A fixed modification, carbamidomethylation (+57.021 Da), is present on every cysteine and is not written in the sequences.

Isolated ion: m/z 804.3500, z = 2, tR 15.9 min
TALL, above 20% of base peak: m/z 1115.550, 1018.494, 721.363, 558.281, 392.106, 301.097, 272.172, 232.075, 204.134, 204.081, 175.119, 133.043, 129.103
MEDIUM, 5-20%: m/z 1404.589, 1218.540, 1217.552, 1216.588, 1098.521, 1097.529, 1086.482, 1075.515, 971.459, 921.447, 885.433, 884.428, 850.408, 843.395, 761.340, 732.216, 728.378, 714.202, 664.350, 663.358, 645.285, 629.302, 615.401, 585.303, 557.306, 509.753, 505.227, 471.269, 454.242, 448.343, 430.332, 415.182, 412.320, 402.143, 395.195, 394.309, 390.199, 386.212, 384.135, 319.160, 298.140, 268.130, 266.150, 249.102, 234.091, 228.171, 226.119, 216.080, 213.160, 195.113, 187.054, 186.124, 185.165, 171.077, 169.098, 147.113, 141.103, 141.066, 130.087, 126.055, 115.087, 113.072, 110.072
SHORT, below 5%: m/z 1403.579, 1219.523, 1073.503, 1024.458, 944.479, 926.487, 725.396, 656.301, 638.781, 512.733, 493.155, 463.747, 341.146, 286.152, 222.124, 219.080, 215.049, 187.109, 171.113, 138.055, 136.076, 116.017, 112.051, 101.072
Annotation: y(10) = 1115.550; a(2) = 204.081; y(10)(2+) = 558.281; b(2) = 232.075; a(1) = 133.043; y(9) = 1018.494; b(3) = 392.106; y(6) = 721.363; y(1) = 175.119; y(4) = 471.269; y(8) = 921.447; y(7) = 850.408; y(9)(2+) = 509.753; int PA = 169.098; int PPAE = 395.195; int PA-CO = 141.103; y(10)-NH3 = 1098.521; int PAE = 298.140; y(11) = 1216.588; y(10)-H2O = 1097.529; int PPA = 266.150; y(4)-NH3 = 454.242; int PPAEYS = 645.285; int PP = 195.113; Imm-Y = 136.076; b(4) = 493.155; Imm-Q = 101.072; y(2)-NH3 = 286.152
Best match: CACTPPAEYSPAQR, probability 99%
Backbone bonds with an ion: 9 of 13
Protein match: Latent-transforming growth factor beta-binding protein 3 (LTBP3, Q9NS15)
Position in protein: 1060-1073
Protein's organism: Homo sapiens
Measured neutral mass: 1606.685 Da
Order not fixed by the main ion series: C1-A2, Y9-S10, P11-Q13

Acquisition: Species of origin: Homo sapiens. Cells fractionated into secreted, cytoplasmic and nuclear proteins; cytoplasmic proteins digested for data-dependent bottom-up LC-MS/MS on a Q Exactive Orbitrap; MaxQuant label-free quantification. The sample: strain: HUVEC (primary human umbilical vein endothelial cells); material: endothelial cells; extract: cytoplasmic protein fraction; treatment: untreated control; method: Q Exactive, data-dependent acquisition, label-free. Protease: trypsin. Fragmentation was carried out by HCD.